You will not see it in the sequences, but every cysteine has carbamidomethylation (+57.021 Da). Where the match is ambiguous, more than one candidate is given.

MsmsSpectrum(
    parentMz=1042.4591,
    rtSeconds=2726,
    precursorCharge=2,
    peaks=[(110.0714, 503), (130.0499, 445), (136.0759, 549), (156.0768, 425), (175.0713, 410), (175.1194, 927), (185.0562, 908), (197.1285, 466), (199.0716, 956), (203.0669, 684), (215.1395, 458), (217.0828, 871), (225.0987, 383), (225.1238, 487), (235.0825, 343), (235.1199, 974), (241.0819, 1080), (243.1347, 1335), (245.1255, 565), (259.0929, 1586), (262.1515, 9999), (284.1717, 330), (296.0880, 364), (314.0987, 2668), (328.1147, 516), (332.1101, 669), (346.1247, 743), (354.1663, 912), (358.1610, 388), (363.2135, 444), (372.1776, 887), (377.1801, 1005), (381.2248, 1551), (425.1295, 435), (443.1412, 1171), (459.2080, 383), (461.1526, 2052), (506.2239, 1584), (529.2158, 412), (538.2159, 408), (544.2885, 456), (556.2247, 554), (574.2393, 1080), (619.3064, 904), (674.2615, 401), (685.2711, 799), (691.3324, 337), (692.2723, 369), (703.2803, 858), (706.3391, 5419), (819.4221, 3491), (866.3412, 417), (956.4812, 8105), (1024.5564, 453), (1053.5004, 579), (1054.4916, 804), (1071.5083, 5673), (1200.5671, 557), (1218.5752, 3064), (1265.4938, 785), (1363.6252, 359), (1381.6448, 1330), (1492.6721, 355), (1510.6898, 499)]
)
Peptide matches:
* DSEELEYFN(+0.98)HISIEDSR (confidence 99%)
PTMs: deamidation on N9
Chemical formula: C89H130N22O36
Theoretical neutral mass: 2082.9018 Da
Error: +0.9 ppm
Bond coverage: 15 of 16
Protein match: Microprocessor complex subunit DGCR8 (DGCR8, Q8WYQ5)
Location: 591-607
Organism: Homo sapiens
Measured neutral mass: 2082.904 Da
Order not shown by the fragments: D1-S2
Annotation:
  110.0714 Imm-H
  136.0759 Imm-Y
  175.0713 a2
  175.1194 y1
  185.0562 b2-H2O
  199.0716 int SE-H2O
  203.0669 b2
  215.1395 int EL-CO
  217.0828 int SE
  225.1238 int EL-H2O
  241.0819 int EE-H2O
  243.1347 int EL
  245.1255 y2-NH3
  259.0929 int EE
  262.1515 y2
  314.0987 b3-H2O
  328.1147 int SEE-H2O
  332.1101 b3
  346.1247 int SEE
  354.1663 int EEL-H2O
  358.1610 int IED
  372.1776 int EEL
  377.1801 y3
  443.1412 b4-H2O
  459.2080 int SEEL
  461.1526 b4
  506.2239 y4
  556.2247 b5-H2O
  574.2393 b5
  619.3064 y5
  685.2711 b6-H2O
  703.2803 b6
  706.3391 y6
  819.4221 y7
  866.3412 b7
  956.4812 y8
  1053.5004 y9-H2O
  1054.4916 y9-NH3
  1071.5083 y9
  1200.5671 y10-H2O
  1218.5752 y10
  1265.4938 b10
  1363.6252 y11-H2O
  1381.6448 y11
  1492.6721 y12-H2O
  1510.6898 y12

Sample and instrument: The sample was obtained from Homo sapiens. Protease: trypsin. Tandem mass spectra were obtained by HCD.